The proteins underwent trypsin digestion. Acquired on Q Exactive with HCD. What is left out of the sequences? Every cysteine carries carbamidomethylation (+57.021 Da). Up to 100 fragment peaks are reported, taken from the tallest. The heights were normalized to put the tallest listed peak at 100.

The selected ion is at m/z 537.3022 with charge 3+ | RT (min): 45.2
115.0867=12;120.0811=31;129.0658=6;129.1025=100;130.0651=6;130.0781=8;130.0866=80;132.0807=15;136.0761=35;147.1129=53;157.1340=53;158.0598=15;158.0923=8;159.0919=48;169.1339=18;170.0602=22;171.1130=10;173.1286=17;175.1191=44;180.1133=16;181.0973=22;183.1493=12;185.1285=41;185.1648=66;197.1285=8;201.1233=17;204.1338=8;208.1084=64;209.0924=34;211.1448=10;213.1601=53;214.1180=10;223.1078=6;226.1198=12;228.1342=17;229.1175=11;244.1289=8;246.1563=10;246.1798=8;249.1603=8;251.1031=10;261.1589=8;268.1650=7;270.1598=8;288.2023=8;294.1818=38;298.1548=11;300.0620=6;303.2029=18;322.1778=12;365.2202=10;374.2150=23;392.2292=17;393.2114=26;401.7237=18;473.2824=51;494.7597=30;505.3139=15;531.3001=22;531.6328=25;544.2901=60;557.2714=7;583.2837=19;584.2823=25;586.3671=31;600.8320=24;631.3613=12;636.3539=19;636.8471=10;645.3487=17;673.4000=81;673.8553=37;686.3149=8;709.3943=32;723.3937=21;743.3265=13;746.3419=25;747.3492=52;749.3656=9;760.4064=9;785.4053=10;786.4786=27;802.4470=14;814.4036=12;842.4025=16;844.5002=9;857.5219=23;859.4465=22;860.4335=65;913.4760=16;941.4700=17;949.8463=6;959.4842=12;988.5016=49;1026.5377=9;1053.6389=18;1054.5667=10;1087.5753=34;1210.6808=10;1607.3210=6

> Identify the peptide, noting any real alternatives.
{"QPIAIVGEDRVEGVK": "99%"}

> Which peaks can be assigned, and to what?
129.1025 y1-H2O | 130.0866 y1-NH3 | 147.1129 y1 | 208.1084 b2-H2O | 209.0924 b2-NH3 | 226.1198 b2 | 246.1798 y2 | 303.2029 y3 | 322.1778 b3-NH3 | 392.2292 b4-H2O | 393.2114 b4-NH3 | 401.7237 y7²⁺ | 494.7597 y9²⁺ | 505.3139 b5-H2O | 531.3001 parent-H2O³⁺ | 531.6328 parent-NH3³⁺ | 544.2901 y10²⁺ | 600.8320 y11²⁺ | 636.3539 y12²⁺ | 645.3487 b12-H2O²⁺ | 673.8553 b13-H2O²⁺ | 723.3937 b14-H2O²⁺ | 785.4053 y7-NH3 | 802.4470 y7 | 913.4760 y8-H2O | 988.5016 y9 | 1087.5753 y10

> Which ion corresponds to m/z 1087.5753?
The peak at m/z 1087.5753 is the ion y10, which here means the last 10 residues (VGEDRVEGVK), charge 1+.

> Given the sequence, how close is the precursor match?
The error is +0.8 ppm relative to the theoretical m/z of 537.3018.